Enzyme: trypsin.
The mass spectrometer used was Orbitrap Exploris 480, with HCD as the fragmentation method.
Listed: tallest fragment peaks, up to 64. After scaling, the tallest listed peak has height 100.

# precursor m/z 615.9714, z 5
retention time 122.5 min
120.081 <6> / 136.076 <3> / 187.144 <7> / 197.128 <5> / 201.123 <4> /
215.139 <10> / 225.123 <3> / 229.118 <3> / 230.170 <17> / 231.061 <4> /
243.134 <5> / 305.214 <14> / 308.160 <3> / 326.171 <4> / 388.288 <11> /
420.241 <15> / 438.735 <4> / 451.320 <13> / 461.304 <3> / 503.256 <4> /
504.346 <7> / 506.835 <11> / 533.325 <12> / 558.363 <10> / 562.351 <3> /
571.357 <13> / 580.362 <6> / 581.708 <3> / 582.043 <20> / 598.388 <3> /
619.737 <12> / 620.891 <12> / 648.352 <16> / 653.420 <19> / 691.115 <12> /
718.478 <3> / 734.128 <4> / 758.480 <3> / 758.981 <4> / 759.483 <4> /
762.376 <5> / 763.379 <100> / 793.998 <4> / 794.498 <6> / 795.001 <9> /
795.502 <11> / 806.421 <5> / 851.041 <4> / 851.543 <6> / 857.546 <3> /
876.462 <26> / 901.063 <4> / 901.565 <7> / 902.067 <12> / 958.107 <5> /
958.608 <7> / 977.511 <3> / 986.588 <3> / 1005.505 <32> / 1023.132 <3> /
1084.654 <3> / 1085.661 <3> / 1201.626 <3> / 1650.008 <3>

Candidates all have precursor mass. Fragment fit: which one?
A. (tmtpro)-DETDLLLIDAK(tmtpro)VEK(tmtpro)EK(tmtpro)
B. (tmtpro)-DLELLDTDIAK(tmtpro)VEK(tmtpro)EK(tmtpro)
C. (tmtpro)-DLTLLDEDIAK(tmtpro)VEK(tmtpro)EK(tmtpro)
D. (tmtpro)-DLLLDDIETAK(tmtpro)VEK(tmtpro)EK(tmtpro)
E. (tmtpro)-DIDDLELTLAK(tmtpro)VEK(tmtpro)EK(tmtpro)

Option E. Compare the matched b and y ions: 8 for A, 10 for B, 10 for C, 10 for D and 17 for E.

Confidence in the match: firm
Peak labels: 187.144 (int(LT-28)); 197.128 (int(LT-18)); 201.123 (int(ID-28)); 215.139 (int(LT)); 225.123 (int(LE-18)); 229.118 (int(ID)); 231.061 (int(DD)); 243.134 (int(LE)); 305.214 (cleaved tag); 420.241 (b(1)); 451.320 (y(1)); 504.346 (int(AK(tmtpro))); 506.835 (y(3)^2); 533.325 (b(2)); 558.363 (y(6)^3); 562.351 (y(2)-18); 571.357 (y(4)^2); 580.362 (y(2)); 582.043 (y(7)^3); 619.737 (y(8)^3); 620.891 (y(5)^2); 648.352 (b(3)); 653.420 (y(9)^3); 691.115 (y(10)^3); 718.478 (int(TLAK(tmtpro))); 734.128 (y(11)^3); 763.379 (b(4)); 876.462 (b(5)); 977.511 (a(6)); 1005.505 (b(6)); 1201.626 (b(8)-18)